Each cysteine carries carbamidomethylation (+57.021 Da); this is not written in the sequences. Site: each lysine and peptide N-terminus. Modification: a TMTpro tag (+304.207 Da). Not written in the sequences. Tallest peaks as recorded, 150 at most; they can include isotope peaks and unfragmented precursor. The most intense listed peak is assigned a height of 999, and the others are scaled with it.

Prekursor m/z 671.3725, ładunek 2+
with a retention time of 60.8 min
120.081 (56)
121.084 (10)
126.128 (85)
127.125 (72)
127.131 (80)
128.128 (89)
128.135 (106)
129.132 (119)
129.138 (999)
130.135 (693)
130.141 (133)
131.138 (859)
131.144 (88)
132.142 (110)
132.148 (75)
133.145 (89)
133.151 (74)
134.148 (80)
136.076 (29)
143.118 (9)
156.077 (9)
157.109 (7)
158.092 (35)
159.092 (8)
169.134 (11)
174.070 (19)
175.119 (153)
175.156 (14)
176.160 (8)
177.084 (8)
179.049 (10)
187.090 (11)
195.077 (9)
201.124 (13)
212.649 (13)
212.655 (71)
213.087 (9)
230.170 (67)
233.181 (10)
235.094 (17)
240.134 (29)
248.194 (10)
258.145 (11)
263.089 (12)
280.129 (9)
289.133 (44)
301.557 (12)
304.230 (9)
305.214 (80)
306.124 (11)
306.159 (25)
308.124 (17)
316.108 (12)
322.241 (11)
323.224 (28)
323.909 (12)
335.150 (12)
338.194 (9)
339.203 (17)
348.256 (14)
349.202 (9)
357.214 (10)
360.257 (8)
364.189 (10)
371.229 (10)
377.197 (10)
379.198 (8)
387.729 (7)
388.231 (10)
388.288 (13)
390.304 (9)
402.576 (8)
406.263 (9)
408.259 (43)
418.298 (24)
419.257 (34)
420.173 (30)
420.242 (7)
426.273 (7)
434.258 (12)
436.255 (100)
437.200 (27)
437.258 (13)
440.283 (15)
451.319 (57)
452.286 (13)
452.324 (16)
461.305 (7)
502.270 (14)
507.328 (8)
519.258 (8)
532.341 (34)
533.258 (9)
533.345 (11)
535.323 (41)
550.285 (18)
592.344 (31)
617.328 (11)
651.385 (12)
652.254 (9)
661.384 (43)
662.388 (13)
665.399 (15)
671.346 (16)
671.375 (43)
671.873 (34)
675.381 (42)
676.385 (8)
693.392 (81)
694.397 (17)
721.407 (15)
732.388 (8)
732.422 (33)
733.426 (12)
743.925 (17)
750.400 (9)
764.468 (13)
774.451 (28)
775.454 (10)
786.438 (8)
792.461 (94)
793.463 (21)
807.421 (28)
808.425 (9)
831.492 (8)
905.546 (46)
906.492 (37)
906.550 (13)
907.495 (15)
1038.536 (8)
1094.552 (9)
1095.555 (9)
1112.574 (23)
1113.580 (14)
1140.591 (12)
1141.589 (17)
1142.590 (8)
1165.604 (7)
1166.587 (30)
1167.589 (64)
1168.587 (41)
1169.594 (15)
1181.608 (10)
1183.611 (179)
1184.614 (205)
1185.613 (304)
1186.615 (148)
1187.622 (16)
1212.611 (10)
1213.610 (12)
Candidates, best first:
  MVGTVIMMR	0.99
Modified residues: only the fixed ones; Precursor neutral mass: 1340.730 Da
Fragment annotation:
126.128 tag reporter
127.125 tag reporter
127.131 tag reporter
128.128 tag reporter
128.135 tag reporter
129.132 tag reporter
129.138 tag reporter
130.135 tag reporter
130.141 tag reporter
131.138 tag reporter
131.144 tag reporter
132.142 tag reporter
132.148 tag reporter
133.145 tag reporter
133.151 tag reporter
134.148 tag reporter
157.109 y1-H2O
158.092 y1-NH3
175.119 y1
240.134 int VGT-H2O
258.145 int VGT
289.133 y2-NH3
305.214 intact tag
306.159 y2
357.214 int VGTV
371.229 int GTVI
408.259 a1
420.173 y3-NH3
436.255 b1
437.200 y3
437.258 b1 M+1
507.328 a2
533.258 y4-NH3
535.323 b2
550.285 y4
592.344 b3
665.399 a4
671.375 parent++
671.873 parent++ M+1
675.381 b4-H2O
676.385 b4-H2O M+1
693.392 b4
694.397 b4 M+1
732.388 y6-H2O
750.400 y6
764.468 a5
774.451 b5-H2O
775.454 b5-H2O M+1
792.461 b5
793.463 b5 M+1
807.421 y7
808.425 y7 M+1
905.546 b6
906.492 y8
906.550 b6 M+1
907.495 y8 M+1

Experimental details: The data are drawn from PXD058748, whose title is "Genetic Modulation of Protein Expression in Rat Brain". The biological material was derived from Rattus norvegicus. The sample: material: whole brain. Proteins were digested with trypsin. Instrument: Orbitrap Fusion, HCD.